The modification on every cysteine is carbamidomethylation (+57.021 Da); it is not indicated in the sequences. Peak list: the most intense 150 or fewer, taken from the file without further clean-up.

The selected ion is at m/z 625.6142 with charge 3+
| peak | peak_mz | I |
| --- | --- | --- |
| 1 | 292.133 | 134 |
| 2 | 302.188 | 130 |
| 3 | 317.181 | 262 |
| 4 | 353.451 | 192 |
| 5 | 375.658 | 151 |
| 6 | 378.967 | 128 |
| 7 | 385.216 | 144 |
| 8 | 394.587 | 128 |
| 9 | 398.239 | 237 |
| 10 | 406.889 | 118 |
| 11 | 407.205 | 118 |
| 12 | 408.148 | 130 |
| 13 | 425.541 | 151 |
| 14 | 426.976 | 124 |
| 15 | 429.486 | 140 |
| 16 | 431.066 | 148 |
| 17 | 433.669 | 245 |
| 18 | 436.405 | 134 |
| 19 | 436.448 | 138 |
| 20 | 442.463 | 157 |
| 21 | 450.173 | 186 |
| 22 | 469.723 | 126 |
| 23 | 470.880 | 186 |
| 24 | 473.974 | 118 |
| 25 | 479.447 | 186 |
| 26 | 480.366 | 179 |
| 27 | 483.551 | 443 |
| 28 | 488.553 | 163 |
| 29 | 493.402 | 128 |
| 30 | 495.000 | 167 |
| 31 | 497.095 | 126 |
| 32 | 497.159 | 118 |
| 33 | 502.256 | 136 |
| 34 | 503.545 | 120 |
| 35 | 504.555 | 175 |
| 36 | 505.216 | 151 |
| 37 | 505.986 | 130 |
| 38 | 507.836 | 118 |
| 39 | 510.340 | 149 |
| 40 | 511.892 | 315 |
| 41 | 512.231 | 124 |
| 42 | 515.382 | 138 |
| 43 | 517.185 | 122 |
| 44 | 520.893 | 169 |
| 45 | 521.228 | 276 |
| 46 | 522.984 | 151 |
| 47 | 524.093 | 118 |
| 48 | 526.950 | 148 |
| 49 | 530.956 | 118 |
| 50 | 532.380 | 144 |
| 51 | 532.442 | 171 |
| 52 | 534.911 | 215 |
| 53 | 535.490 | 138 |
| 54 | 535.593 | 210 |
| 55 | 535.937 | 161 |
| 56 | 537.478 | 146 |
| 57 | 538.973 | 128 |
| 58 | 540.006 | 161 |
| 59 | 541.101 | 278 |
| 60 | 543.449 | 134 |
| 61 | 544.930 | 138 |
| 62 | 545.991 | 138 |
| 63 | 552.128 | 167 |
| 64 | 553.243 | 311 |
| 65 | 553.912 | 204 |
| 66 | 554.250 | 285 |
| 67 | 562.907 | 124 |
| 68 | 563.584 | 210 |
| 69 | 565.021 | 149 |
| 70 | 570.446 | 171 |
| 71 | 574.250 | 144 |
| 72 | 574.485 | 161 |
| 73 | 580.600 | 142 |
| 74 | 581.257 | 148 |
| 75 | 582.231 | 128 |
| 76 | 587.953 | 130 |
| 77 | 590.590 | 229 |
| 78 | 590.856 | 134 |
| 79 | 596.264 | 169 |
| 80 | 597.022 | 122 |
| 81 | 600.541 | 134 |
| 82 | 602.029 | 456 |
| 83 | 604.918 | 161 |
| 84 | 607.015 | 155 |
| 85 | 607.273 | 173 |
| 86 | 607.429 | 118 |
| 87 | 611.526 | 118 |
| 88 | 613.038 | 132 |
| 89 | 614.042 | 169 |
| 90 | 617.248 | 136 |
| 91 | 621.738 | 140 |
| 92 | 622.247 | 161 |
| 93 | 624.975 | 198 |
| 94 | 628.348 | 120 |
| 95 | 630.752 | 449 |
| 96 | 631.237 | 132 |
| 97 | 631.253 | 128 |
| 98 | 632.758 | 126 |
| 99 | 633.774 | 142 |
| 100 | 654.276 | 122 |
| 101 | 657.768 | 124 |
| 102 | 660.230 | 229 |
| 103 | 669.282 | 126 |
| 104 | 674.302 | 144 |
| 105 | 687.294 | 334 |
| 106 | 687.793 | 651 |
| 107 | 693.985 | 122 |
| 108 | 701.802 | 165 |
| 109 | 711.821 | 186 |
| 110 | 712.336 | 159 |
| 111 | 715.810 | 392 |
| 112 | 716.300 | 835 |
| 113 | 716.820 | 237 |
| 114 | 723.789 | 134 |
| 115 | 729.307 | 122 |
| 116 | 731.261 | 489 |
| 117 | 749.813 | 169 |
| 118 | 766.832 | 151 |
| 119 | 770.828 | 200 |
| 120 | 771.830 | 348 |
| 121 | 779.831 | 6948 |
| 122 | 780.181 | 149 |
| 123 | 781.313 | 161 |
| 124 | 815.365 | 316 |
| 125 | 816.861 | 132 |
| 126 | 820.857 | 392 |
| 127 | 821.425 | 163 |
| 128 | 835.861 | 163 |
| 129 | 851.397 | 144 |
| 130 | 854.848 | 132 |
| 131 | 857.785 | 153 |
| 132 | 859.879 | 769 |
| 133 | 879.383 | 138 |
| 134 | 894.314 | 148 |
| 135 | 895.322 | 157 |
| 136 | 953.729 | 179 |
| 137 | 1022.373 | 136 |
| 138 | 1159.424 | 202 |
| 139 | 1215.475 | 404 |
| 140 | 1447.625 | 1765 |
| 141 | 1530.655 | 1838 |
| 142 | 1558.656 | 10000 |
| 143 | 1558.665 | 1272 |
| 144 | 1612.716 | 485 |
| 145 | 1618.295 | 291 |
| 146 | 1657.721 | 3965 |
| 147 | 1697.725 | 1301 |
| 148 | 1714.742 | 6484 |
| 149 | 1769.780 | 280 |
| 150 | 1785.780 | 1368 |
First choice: YEDHDAYGAHTLGQVGAA
Estimated confidence: 0.99
Theoretical neutral mass: 1873.8231 Da | Mass error: -1.2 ppm | Matched intensity: 58% | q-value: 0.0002 | From protein: Vitamin B12 receptor (CCNA_01826, A0A0H3C7I0) | Residues the ladder does not order: Y1-D5, G8-A9, H10-T11
Fragment matches:
317.181: y4
398.239: int(LGQV)
497.159: int(EDHD)
502.256: y6
621.738: b11-H2O^2+
630.752: b11^2+
631.253: b11^2+ isotope
660.230: b5
687.294: b12^2+
715.810: b13^2+
731.261: b6
770.828: b14-H2O^2+
779.831: b14^2+
820.857: b15-NH3^2+
894.314: b7
895.322: b7 isotope
1022.373: b9
1530.655: a14
1558.656: b14
1657.721: b15
1697.725: b16-NH3
1714.742: b16
1785.780: b17

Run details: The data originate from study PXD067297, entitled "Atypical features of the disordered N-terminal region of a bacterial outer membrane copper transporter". Sample organism: Caulobacter vibrioides NA1000. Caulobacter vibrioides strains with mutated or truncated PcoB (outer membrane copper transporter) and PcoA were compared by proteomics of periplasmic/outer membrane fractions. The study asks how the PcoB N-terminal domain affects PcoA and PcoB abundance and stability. Sample conditions: strain: NA1000; medium: PYE. The enzyme used for digestion was trypsin. Spectra were acquired on timsTOF Pro.